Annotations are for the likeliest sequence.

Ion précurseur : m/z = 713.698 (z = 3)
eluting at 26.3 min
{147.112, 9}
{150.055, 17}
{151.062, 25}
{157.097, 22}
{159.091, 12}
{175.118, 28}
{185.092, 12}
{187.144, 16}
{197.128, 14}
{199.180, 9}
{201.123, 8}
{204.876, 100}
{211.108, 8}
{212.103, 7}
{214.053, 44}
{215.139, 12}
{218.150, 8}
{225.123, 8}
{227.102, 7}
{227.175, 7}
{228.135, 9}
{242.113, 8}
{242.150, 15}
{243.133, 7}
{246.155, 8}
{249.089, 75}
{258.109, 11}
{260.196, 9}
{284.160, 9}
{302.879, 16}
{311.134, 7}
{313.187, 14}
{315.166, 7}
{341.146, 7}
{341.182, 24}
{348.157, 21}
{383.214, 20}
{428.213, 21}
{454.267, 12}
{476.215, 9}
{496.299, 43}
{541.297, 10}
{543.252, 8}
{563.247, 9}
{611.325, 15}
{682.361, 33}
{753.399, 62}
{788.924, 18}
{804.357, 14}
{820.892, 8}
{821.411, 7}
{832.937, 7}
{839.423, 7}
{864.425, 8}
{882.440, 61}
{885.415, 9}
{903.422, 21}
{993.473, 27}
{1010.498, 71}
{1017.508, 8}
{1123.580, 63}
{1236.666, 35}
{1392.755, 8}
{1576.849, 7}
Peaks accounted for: 175.118 y1 | 246.155 y2 | 383.214 y3 | 496.299 y4 | 611.325 y5 | 682.361 y6 | 753.399 y7 | 882.440 y8 | 1010.498 y9 | 1123.580 y10 | 1236.666 y11 | 1392.755 y13 | 1576.849 y15 | 788.924 y15^2 | 249.089 b2 | 348.157 b3 | 476.215 b4 | 563.247 b5 | 804.357 b8 | 903.422 b9 | 864.425 y8-H2O | 993.473 y9-NH3 | 185.092 b2-CH4SO | 284.160 b3-CH4SO | 839.423 b9-CH4SO | 885.415 b9-H2O | 157.097 internal GV | 199.180 internal IL-CO | 227.175 internal IL | 228.135 internal VQ | 242.113 internal PSG | 242.150 internal LQ | 258.109 internal QE | 315.166 internal VQS | 341.182 internal PSGV | 454.267 internal PSGVI
Proposed sequence: TM[Oxidation]VQSPSGVILQEAADIHAR
Probability correct: 99%
Modified residues: oxidation on M2
Formula: C90H151N27O31S
Theoretical neutral mass: 2138.0790 Da
Explained intensity: 66%
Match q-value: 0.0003
Observed mass: 2138.072 Da

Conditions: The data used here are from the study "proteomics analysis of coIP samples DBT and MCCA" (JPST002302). Taxon: Mus musculus. Sample details: genotype: wild type; treatment: anti-DBT antibody pull-down. The proteins underwent trypsin digestion. The peptide ions were fragmented by HCD; the mass spectrometer was Q Exactive.